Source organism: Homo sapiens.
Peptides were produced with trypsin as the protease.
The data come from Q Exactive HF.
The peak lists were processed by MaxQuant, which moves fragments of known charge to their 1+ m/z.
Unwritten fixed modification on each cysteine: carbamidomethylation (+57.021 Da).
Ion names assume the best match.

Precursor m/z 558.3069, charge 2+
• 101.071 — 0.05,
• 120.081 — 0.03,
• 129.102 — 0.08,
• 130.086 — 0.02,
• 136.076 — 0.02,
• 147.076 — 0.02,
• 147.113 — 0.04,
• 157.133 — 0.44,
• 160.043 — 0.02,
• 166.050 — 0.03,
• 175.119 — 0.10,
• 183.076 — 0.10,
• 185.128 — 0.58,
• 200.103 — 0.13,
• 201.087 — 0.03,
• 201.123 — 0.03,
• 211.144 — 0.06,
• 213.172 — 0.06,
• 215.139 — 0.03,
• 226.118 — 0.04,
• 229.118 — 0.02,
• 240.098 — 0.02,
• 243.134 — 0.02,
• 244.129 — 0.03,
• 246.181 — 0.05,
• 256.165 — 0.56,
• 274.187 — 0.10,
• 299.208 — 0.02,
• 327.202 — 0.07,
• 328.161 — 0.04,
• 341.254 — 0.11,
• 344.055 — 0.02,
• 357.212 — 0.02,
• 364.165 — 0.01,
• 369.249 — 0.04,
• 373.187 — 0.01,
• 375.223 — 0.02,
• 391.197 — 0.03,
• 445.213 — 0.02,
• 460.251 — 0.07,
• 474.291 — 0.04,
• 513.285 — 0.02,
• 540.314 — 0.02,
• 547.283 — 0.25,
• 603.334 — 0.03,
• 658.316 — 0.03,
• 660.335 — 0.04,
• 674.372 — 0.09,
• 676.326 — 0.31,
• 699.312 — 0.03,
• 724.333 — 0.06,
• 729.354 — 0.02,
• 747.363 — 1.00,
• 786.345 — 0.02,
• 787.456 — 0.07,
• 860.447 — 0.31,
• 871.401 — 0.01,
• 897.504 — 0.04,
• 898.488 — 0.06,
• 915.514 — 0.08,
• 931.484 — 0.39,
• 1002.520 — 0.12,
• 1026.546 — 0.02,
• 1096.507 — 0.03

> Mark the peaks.
747.363 y7
185.128 b2
256.165 b3
157.133 a2
931.484 y9
860.447 y8
676.326 y6
547.283 y5
1002.520 y10
341.254 a4
175.119 y1
183.076 internal AE-H2O
327.202 internal AAIA
460.251 y4
226.118 internal SGV-H2O
369.249 b4
201.087 internal AE
244.129 internal SGV
201.123 internal VE-CO
658.316 y6-H2O
229.118 internal VE
729.354 y7-H2O

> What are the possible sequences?
LAAIAESGVER
Confidence: high, 98%

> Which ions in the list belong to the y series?
y1, y4, y5, y6, y7, y8, y9 and y10.

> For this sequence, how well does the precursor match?
Error +0.9 ppm vs. calculated m/z 558.3064.